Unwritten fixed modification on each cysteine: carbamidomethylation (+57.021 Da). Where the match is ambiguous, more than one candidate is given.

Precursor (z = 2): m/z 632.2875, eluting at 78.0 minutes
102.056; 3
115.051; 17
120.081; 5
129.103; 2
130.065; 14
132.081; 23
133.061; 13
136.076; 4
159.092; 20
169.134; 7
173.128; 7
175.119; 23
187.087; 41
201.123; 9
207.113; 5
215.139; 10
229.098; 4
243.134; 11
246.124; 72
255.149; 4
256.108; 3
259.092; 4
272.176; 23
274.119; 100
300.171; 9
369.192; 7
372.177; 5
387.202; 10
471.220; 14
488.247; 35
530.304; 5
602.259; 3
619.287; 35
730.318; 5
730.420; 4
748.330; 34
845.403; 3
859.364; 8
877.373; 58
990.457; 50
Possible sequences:
* SWIEEMPSER | 0.99
PTMs: none
Monoisotopic mass: 1262.5601 Da
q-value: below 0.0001
Specificity: one end was not made by the enzyme
Stretches of unproven order: S1-W2, P7-E9
Marked peaks:
102.056; 3 [imm. E]
115.051; 17 [unassigned]
120.081; 5 [unassigned]
129.103; 2 [unassigned]
130.065; 14 [unassigned]
132.081; 23 [unassigned]
133.061; 13 [unassigned]
136.076; 4 [unassigned]
159.092; 20 [imm. W]
169.134; 7 [unassigned]
173.128; 7 [unassigned]
175.119; 23 [y1]
187.087; 41 [unassigned]
201.123; 9 [unassigned]
207.113; 5 [unassigned]
215.139; 10 [IE-CO internal]
229.098; 4 [unassigned]
243.134; 11 [IE internal]
246.124; 72 [a2]
255.149; 4 [unassigned]
256.108; 3 [b2-H2O]
259.092; 4 [EE internal]
272.176; 23 [WI-CO internal]
274.119; 100 [b2]
300.171; 9 [WI internal]
369.192; 7 [b3-H2O]
372.177; 5 [IEE internal]
387.202; 10 [b3]
471.220; 14 [y4-NH3]
488.247; 35 [y4]
530.304; 5 [unassigned]
602.259; 3 [y5-NH3]
619.287; 35 [y5]
730.318; 5 [y6-H2O]
730.420; 4 [unassigned]
748.330; 34 [y6]
845.403; 3 [unassigned]
859.364; 8 [y7-H2O]
877.373; 58 [y7]
990.457; 50 [y8]

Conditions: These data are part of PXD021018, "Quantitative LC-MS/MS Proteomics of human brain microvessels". Sample origin: Homo sapiens. Experimental condition: material: brain microvessels; extract: tryptic peptides (FASP). The protein sample was treated with trypsin for digestion. Fragment spectra were generated by HCD and measured on Q Exactive HF.